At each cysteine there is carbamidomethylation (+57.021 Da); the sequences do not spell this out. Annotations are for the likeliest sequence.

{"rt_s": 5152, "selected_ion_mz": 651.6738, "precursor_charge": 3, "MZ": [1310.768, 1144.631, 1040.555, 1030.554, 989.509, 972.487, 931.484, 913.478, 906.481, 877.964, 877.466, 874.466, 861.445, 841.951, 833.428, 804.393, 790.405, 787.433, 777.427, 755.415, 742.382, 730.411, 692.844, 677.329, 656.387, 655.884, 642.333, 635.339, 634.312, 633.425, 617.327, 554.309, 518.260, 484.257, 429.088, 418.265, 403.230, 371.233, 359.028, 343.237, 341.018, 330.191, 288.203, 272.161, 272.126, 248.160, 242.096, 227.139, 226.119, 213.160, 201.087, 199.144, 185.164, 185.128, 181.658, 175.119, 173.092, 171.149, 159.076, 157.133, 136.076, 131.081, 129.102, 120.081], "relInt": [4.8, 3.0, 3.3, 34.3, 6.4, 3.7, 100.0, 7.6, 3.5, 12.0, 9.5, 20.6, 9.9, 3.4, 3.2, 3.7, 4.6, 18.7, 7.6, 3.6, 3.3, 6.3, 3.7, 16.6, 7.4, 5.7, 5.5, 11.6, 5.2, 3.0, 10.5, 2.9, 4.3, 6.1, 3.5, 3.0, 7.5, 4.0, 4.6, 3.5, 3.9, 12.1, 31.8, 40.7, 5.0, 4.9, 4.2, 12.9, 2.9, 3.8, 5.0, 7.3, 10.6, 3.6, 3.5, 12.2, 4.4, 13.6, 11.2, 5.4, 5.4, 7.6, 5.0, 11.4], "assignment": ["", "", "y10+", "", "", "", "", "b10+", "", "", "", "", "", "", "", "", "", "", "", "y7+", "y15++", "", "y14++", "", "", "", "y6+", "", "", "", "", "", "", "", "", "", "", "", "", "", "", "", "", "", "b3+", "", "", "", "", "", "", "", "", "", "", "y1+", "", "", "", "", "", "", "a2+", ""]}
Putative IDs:
  VGDVVVGSEAEGVLHAGTTR (0.90)
Chemical formula: C82H137N25O30 | Mass error: +1.7 ppm | Explained intensity: 8% | Bond coverage: 7 of 19 | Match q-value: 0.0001 | Neutral mass: 1952.000 Da | Order not fixed by the main ion series: V1-D3, G7-A10, E11-V13, H15-T19
Apparently also in the isolation window: SALVGSGLVDDIR (2+), giving b2+ 159.08, b3+ 272.16, y2+ 288.20, b4+ 371.23, y3+ 403.23, y4+ 518.26, y5+ 617.33, y6+ 730.41, y7+ 787.43, y8+ 874.47, y9+ 931.48, y10+ 1030.55

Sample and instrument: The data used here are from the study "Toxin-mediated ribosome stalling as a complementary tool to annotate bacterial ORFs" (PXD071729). The specimen is from Mycobacterium tuberculosis H37Rv. Digestion enzyme: trypsin. What were the spectra measured on? Orbitrap Eclipse.